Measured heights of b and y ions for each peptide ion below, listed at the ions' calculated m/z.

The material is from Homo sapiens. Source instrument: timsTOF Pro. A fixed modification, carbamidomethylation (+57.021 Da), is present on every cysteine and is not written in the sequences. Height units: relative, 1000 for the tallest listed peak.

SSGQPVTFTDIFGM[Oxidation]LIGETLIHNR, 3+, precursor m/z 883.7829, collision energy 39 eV
360.151 = 555 (b4)
426.221 = 747 (y3)
457.204 = 425 (b5)
539.305 = 390 (y4)
652.389 = 356 (y5)
656.856 = 616 (y11(2+))
657.320 = 507 (b7)
753.437 = 582 (y6)
758.901 = 1000 (y13(2+))
804.389 = 500 (b8)
872.956 = 411 (y15(2+))
882.479 = 568 (y7)
939.501 = 404 (y8)
997.014 = 952 (y17(2+))
1020.463 = 68 (b10)
1047.538 = 377 (y18(2+))
1052.585 = 329 (y9)
1097.072 = 534 (y19(2+))
1145.599 = 651 (y20(2+))
1165.669 = 233 (y10)
1238.139 = 356 (y22(2+))
1312.704 = 390 (y11)

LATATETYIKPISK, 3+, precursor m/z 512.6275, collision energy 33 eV
234.145 = 397 (y2)
424.766 = 1000 (y7(2+))
444.282 = 571 (y4)
475.289 = 889 (y8(2+))
572.377 = 302 (y5)
590.335 = 428 (y10(2+))
676.377 = 714 (y12(2+))
685.461 = 428 (y6)
848.524 = 365 (y7)
949.572 = 905 (y8)

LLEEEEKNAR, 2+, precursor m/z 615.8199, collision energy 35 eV
356.218 = 346 (b3)
360.199 = 765 (y3)
617.337 = 375 (y5)
746.379 = 1000 (y6)
875.422 = 559 (y7)
1004.464 = 551 (y8)

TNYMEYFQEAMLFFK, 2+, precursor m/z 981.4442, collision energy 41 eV
294.181 = 1000 (y2)
379.161 = 901 (b3)
441.250 = 644 (y3)
510.202 = 83 (b4)
554.334 = 614 (y4)
639.244 = 462 (b5)
802.308 = 500 (b6)
885.454 = 651 (y7)
949.376 = 356 (b7)
1013.512 = 462 (y8)
1077.435 = 462 (b8)
1160.581 = 303 (y9)
1323.644 = 280 (y10)
1452.687 = 273 (y11)
1583.727 = 205 (y12)

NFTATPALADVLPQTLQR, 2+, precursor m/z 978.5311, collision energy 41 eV
363.166 = 605 (b3)
535.251 = 1000 (b5)
742.421 = 605 (y6)
816.425 = 614 (b8)
855.505 = 588 (y7)
954.573 = 184 (y8)
1069.600 = 96 (y9)
1101.557 = 88 (b11)
1140.637 = 219 (y10)
1421.811 = 474 (y13)

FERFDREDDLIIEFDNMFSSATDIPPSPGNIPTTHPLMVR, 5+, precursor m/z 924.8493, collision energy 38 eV
526.289 = 662 (y9(2+))
615.365 = 206 (y5)
718.844 = 309 (b11(2+))
752.424 = 566 (y6)
775.386 = 941 (b12(2+))
808.932 = 537 (y15(2+))
839.907 = 154 (b13(2+))
857.459 = 1000 (y16(2+))
970.955 = 603 (b15(2+))
1027.976 = 206 (b16(2+))
1051.572 = 434 (y9)
1093.497 = 625 (b17(2+))
1095.485 = 279 (b8)
1167.031 = 331 (b18(2+))
1254.063 = 574 (b20(2+))
1289.581 = 375 (b21(2+))
1397.619 = 390 (b23(2+))
1398.178 = 184 (y26(2+))
1432.773 = 551 (y13)